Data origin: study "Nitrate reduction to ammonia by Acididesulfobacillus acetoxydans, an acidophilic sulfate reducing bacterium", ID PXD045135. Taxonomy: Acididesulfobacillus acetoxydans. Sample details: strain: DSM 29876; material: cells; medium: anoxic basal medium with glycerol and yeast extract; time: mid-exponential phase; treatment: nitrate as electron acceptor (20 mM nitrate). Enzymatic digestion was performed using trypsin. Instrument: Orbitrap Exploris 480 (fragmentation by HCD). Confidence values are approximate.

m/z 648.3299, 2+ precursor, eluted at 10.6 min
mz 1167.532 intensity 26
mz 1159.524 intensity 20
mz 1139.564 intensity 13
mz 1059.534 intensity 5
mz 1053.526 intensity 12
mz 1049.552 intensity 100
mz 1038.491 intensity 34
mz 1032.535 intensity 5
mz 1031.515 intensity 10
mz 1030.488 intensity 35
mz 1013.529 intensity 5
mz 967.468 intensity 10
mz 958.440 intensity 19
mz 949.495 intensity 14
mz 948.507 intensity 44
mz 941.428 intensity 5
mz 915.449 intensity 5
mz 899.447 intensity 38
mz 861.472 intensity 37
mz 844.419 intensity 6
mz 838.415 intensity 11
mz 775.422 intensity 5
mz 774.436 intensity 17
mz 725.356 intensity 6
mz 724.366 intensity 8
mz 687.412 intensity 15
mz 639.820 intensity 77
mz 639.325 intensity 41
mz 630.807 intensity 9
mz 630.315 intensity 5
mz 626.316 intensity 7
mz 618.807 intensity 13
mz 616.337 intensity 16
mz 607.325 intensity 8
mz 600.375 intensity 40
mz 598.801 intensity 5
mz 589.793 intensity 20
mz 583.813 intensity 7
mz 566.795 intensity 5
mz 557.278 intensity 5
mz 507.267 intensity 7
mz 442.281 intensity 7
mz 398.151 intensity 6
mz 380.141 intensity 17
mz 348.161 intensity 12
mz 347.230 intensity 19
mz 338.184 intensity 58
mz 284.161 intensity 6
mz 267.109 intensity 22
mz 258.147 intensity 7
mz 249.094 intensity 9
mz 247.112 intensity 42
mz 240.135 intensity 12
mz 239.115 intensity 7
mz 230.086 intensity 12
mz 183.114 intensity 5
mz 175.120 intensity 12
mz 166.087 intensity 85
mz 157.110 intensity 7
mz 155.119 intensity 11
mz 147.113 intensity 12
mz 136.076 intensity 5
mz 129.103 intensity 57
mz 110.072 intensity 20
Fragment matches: [(147.113, "y1 +K"), (347.230, "y3 +SL"), (600.375, "y6 +PGV"), (687.412, "y7 +S"), (774.436, "y8 +S"), (861.472, "y9 +S"), (948.507, "y10 +S"), (1049.552, "y11 +T"), (598.801, "y12²⁺ +M(ox)"), (247.112, "b2 +VM(ox)"), (348.161, "b3 +T"), (129.103, "y1-H2O"), (1032.535, "y11-NH3"), (566.795, "y12-CH4SO²⁺"), (589.793, "y12-H2O²⁺"), (183.114, "b2-CH4SO"), (284.161, "b3-CH4SO"), (616.337, "p-CH4SO²⁺"), (639.325, "p-H2O²⁺"), (639.820, "p-NH3²⁺")]
Likeliest peptide: VM(ox)TSSSSPGVSLK
Confidence in the match: very strong, 99%
Other candidates: n/a
PTMs: oxidation on M2
Monoisotopic mass: 1294.6439 Da
Precursor mass error: +1.1 ppm
Matched intensity: 47%
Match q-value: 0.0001
Protein: Ketoisovalerate oxidoreductase subunit VorB (DEACI_2534, A0A8S0W3Y4)
Location: 73-85
Species: Acididesulfobacillus acetoxydans
Precursor neutral mass: 1294.645 Da